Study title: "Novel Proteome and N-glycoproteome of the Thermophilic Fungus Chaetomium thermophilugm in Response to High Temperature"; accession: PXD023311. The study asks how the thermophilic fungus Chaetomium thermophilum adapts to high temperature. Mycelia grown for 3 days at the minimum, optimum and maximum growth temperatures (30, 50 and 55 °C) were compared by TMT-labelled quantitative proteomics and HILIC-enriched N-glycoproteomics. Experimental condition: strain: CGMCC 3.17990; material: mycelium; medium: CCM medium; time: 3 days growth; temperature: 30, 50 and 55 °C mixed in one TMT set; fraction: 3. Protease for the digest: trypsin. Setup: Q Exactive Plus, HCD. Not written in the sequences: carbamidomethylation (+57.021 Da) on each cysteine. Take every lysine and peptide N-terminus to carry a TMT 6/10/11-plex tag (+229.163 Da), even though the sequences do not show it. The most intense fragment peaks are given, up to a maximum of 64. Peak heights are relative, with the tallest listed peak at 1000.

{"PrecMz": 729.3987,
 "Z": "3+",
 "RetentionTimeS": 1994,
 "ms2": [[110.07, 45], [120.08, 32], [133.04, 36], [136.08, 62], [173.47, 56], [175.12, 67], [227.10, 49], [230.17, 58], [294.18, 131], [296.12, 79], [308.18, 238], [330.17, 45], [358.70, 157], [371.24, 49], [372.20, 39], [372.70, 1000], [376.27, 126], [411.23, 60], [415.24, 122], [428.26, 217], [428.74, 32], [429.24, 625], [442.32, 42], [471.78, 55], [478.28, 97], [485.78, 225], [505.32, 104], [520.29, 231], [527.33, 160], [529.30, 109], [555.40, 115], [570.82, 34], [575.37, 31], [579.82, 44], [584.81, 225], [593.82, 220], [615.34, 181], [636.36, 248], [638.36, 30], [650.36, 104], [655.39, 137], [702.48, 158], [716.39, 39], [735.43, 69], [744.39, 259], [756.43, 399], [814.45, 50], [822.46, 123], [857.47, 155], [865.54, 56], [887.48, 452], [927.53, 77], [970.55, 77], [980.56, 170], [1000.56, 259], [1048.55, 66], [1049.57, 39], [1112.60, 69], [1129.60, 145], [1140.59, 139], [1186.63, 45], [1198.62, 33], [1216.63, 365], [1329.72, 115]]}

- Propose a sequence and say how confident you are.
  FTHELLSELMTQVGPVR - secure

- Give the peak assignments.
  * 110.07 = Imm-H
* 120.08 = Imm-F
* 175.12 = y1
* 230.17 = tag ion
* 308.18 = b3^2+
* 330.17 = internal-LSE
* 371.24 = y3
* 372.70 = b4^2+
* 411.23 = y4-NH3
* 428.26 = y4
* 429.24 = b5^2+
* 478.28 = b2
* 485.78 = b6^2+
* 520.29 = b7-H2O^2+
* 527.33 = y5
* 529.30 = b7^2+
* 584.81 = b8-H2O^2+
* 593.82 = b8^2+
* 615.34 = b3
* 638.36 = y6-NH3
* 650.36 = b9^2+
* 655.39 = y6
* 716.39 = a4
* 744.39 = b4
* 756.43 = y7
* 857.47 = b5
* 887.48 = y8
* 970.55 = b6
* 1000.56 = y9
* 1129.60 = y10
* 1186.63 = b8
* 1198.62 = y11-H2O
* 1216.63 = y11
* 1329.72 = y12
Probably co-isolated: LVLFYDCPESVMEK, 3+, precursor 730.05. Ions: y1 376.27, b2 442.32, y2 505.32, b3 555.40, y3 636.36, b4 702.48, y4 735.43, y5 822.46, b5 865.54, b6 980.56, y7 1048.55, b7 1140.59